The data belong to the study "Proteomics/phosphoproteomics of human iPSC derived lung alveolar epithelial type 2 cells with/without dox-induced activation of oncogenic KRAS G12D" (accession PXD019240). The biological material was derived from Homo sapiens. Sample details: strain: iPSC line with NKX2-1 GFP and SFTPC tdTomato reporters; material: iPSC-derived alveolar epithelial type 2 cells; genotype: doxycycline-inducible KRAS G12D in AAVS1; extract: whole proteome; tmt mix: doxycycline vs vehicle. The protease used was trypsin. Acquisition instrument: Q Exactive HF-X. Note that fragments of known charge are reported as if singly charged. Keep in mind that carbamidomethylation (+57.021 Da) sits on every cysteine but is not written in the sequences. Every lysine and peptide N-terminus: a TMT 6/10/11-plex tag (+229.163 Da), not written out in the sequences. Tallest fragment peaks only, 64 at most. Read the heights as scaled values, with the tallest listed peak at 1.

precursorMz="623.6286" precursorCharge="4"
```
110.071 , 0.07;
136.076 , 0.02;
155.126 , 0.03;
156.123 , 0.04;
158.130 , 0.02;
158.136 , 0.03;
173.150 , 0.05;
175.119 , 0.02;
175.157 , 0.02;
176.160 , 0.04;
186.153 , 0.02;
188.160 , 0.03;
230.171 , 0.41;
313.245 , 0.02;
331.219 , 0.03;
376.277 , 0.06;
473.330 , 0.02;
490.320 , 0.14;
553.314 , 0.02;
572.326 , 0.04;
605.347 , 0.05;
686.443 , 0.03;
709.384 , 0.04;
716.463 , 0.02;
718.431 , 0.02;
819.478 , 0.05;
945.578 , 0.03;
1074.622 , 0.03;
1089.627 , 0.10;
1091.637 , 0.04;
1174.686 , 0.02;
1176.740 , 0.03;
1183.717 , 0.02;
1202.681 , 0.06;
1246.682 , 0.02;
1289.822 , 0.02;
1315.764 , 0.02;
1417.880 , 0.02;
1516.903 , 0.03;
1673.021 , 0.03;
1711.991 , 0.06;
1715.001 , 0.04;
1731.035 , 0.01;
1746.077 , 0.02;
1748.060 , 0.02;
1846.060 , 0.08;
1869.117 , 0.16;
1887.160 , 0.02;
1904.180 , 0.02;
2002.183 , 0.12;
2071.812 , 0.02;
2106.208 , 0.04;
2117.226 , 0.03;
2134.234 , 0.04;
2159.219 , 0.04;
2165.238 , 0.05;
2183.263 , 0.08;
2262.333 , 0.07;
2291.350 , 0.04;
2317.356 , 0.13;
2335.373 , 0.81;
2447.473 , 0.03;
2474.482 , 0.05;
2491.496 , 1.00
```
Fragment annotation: 376.277 y1, 490.320 y2, 605.347 y3, 718.431 y4, 819.478 y5, 1176.740 y6, 1289.822 y7, 1417.880 y8, 1904.180 y10, 331.219 b1, 945.578 b4, 1074.622 b5, 1202.681 b6, 1315.764 b7, 1673.021 b8, 1887.160 b10, 2002.183 b11, 1174.686 a6, 2491.496 p, 230.171 tag ion
Assignment: TQEKEQIKTLN[Deamidated]NK
Confidence in the match: 99%
Elemental formula: C98[13C]16H195N23[15N]4O33 | Calculated monoisotopic mass: 2490.4829 Da | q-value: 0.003 | Residues the ladder does not order: Q2-E3